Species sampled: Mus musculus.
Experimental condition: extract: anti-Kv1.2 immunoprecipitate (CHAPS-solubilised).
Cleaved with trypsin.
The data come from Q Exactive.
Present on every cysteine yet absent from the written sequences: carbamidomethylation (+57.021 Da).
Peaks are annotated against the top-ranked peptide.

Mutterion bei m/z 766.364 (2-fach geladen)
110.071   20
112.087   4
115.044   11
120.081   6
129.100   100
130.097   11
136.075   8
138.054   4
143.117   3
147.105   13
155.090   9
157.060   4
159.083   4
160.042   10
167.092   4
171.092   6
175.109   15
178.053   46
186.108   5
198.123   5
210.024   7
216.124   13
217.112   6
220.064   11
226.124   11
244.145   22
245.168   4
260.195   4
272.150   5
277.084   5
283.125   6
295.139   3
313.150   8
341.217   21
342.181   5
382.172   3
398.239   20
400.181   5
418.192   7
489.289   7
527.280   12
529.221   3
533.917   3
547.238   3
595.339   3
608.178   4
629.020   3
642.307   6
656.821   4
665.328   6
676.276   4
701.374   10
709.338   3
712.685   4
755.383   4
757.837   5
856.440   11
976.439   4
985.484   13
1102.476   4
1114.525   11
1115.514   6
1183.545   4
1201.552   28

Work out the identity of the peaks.
341.217: y3, 398.239: y4, 527.280: y5, 642.307: y6, 755.383: y7, 856.440: y8, 985.484: y9, 1114.525: y10, 1201.552: y11, 665.328: y12(2+), 418.192: b4, 547.238: b5, 676.276: b6, 129.100: y1-H2O, 1183.545: y11-H2O, 656.821: y12-NH3(2+), 313.150: b3-H2O, 400.181: b4-H2O, 529.221: b5-H2O, 757.837: precursor-NH3(2+)

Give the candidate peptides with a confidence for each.
DSKSEETLDEGPPK (99%)

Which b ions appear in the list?
b4, b5 and b6.